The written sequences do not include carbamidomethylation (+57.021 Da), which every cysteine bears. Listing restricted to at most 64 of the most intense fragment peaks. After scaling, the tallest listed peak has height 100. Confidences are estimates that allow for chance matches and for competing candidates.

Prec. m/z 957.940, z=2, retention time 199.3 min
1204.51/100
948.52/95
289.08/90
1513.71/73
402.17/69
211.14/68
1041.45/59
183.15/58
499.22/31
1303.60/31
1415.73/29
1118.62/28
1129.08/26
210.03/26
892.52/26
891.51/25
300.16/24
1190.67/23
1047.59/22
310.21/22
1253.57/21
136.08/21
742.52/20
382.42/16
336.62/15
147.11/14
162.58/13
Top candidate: [Acetyl]-MDLPIVYYDETEWAK 99%
PTMs: acetylation on the N-terminus
Backbone bonds with an ion: 6 of 14
Organism: Caenorhabditis elegans
Neutral mass: 1913.865 Da
Peak identities:
1204.51 y9
289.08 b2
1513.71 y12
402.17 b3
211.14 int LP
1041.45 y8
183.15 int LP-CO
499.22 b4
310.21 int PIV
136.08 Imm-Y
147.11 y1

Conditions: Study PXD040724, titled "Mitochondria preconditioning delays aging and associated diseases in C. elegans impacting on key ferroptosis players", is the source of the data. Sample origin: Caenorhabditis elegans. Recorded for this sample: material: whole worms; extract: tryptic digest of worm lysate. The sample was digested using trypsin. Spectra were acquired on Q Exactive.